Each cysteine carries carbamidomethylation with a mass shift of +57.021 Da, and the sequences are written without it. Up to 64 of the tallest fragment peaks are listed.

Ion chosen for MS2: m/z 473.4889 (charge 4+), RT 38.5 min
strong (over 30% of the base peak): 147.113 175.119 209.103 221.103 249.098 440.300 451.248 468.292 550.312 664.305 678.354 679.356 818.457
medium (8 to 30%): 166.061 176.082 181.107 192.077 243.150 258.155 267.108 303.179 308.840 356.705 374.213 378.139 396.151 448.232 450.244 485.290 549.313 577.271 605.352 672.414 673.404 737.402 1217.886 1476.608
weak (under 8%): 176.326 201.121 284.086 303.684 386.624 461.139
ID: RTPIHAAATNGHSECLR
Confidence: almost certain, 99%
Modifications: only the fixed ones
Theoretical neutral mass: 1889.9279 Da
Share of listed intensity explained: 35%
Bonds covered: 9 of 16
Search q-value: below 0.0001
From protein: Serine/threonine-protein phosphatase 6 regulatory ankyrin repeat subunit A (ANKRD28, O15084)
Residues: 618-634
Measured neutral mass: 1889.926 Da
Order not fixed by the main ion series: R1-T2, P3-I4, T9-H12, C15-L16
Explained peaks: y1+ 175.119 | y3+ 448.232 | y4+ 577.271 | y5+ 664.305 | b2+ 258.155 | b4+ 468.292 | b5+ 605.352 | b5++ 303.179 | b7++ 374.213 | b8+ 818.457 | b9-H2O++ 451.248

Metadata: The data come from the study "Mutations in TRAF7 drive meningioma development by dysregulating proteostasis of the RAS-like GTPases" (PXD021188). In terms of species, the sample is from Homo sapiens. Sample conditions: material: primary meningeal cells; extract: tryptic digest, total proteome. The protease used was trypsin. The instrument was Q Exactive HF.